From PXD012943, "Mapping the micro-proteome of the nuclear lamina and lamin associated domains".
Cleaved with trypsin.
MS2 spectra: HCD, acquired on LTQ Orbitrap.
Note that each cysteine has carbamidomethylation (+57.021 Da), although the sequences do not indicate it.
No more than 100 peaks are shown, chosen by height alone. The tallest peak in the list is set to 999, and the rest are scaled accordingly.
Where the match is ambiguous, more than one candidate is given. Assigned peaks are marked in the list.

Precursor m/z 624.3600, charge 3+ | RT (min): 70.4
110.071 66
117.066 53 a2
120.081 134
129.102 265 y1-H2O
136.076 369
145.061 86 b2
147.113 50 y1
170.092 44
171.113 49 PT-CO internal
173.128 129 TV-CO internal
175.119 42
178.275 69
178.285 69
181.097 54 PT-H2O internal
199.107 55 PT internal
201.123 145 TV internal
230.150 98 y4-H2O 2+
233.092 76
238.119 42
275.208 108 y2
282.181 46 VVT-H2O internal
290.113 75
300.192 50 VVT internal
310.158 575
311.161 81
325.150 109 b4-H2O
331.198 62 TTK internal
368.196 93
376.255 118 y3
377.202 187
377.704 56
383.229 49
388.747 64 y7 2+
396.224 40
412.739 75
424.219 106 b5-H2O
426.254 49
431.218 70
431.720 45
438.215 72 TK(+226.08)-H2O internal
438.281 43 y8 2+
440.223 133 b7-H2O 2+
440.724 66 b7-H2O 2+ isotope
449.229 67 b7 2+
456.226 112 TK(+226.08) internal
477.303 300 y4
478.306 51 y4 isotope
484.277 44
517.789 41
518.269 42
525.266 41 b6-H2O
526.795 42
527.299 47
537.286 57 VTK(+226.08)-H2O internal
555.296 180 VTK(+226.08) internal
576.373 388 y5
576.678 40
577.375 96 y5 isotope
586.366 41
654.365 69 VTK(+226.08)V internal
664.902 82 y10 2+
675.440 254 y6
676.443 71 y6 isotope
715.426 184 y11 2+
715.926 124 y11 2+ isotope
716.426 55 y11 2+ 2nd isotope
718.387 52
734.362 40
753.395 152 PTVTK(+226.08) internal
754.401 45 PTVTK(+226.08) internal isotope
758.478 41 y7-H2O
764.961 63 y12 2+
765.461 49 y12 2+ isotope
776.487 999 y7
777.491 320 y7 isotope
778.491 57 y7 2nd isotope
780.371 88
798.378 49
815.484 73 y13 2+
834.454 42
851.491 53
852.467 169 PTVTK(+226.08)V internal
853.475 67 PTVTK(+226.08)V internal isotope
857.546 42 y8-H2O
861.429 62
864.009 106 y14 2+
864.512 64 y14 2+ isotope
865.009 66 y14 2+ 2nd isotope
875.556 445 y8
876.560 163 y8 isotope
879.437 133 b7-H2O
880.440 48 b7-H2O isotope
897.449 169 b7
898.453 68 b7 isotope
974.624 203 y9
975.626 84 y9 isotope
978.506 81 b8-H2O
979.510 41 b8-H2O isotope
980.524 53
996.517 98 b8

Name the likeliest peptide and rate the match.
SGPTVTK(+226.08)VVTVVTTKK, 90%

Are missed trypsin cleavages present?
The number of missed sites is 1: after K15.

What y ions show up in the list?
y1, y2, y3, y4, y5, y6, y7, y8, y9, y10, y11, y12, y13 and y14.

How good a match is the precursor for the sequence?
m/z (calc) = 624.3605; error = -0.9 ppm.